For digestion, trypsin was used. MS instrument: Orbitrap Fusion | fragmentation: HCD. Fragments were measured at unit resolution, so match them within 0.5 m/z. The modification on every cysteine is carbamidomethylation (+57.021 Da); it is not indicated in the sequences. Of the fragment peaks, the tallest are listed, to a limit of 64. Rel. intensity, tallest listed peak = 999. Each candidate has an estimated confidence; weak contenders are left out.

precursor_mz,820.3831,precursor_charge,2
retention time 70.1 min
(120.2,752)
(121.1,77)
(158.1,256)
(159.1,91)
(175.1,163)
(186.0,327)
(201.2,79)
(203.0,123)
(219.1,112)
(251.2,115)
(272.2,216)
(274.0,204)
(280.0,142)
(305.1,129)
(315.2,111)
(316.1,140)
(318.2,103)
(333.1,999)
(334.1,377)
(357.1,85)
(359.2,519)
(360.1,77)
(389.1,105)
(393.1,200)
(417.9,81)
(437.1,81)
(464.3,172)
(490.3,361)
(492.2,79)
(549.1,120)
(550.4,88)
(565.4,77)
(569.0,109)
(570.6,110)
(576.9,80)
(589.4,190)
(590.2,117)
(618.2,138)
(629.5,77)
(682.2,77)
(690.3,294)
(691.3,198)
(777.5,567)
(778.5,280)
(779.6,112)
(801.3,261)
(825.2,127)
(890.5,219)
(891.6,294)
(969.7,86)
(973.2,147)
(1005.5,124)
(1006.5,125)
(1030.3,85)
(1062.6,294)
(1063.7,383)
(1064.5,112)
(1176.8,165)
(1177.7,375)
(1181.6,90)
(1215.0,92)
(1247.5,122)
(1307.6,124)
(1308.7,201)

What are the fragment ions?
mz,ion
333.1,b3
120.2,imm(F)
777.5,y7
359.2,y3
490.3,y4
186.0,b2
690.3,y6
1062.6,y10
778.5,y7 13C
158.1,a2 or y1-NH3
890.5,y8
272.2,y2
589.4,y5
464.3,b4
175.1,y1
316.1,b3-NH3
618.2,b6-NH3
305.1,a3
1005.5,y9
1307.6,y12
315.2,b3-H2O
389.1,y7²⁺
360.1,y3 13C

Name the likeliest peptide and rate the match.
NAFMNGDLSTVMSPR
Match probability: 99%

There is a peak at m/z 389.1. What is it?
For m/z 389.1, the assignment is y7²⁺: the last 7 residues (STVMSPR), charge 2+.

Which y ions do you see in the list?
y1, y2, y3, y4, y5, y6, y7, y8, y9, y10 and y12.

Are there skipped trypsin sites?
None were missed.

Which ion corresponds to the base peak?
The peak at m/z 333.1 is assigned to b3, which represents the first 3 residues (NAF), charge 1+.